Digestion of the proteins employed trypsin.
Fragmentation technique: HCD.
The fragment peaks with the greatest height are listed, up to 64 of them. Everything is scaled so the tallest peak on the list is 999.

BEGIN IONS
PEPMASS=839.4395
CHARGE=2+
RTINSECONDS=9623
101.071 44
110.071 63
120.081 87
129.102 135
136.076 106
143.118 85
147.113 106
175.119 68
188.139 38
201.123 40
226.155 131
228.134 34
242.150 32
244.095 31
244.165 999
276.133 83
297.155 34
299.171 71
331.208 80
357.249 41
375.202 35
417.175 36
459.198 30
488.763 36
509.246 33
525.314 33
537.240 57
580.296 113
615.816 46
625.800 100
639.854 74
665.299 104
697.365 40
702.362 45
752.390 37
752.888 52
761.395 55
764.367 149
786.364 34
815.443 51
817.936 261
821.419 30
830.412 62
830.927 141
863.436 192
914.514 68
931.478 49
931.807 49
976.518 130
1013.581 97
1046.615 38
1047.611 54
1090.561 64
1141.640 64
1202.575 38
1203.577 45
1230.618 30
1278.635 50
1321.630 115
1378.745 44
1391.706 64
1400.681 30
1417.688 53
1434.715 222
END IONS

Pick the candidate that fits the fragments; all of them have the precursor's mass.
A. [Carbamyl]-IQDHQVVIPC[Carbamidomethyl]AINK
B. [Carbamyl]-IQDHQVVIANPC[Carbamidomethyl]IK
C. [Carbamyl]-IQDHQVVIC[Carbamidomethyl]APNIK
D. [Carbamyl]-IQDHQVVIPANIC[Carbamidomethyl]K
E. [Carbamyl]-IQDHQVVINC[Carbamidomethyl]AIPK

[Carbamyl]-IQDHQVVINC[Carbamidomethyl]AIPK (E). Count of matched b and y ions: 15 for A, 15 for B, 15 for C, 15 for D and 21 for E.

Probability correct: 99%
Assignments:
  147.11 y1
  244.17 y2
  357.25 y3
  702.36 y6
  815.44 y7
  914.51 y8
  1013.58 y9
  1141.64 y10
  639.85 y11 2+
  697.37 y12 2+
  761.40 y13 2+
  537.24 b4
  665.30 b5
  764.37 b6
  863.44 b7
  976.52 b8
  488.76 b8 2+
  1090.56 b9
  625.80 b10 2+
  1321.63 b11
  1434.72 b12
  226.16 y2-H2O
  752.39 y13-H2O 2+
  752.89 y13-NH3 2+
  1417.69 b12-NH3
  129.10 a1
  509.25 a4
  830.93 parent-NH3 2+
  228.13 int(QV)
  244.10 int(QD)
  459.20 int(INC[Carbamidomethyl]A)
  101.07 imm Q
  110.07 imm H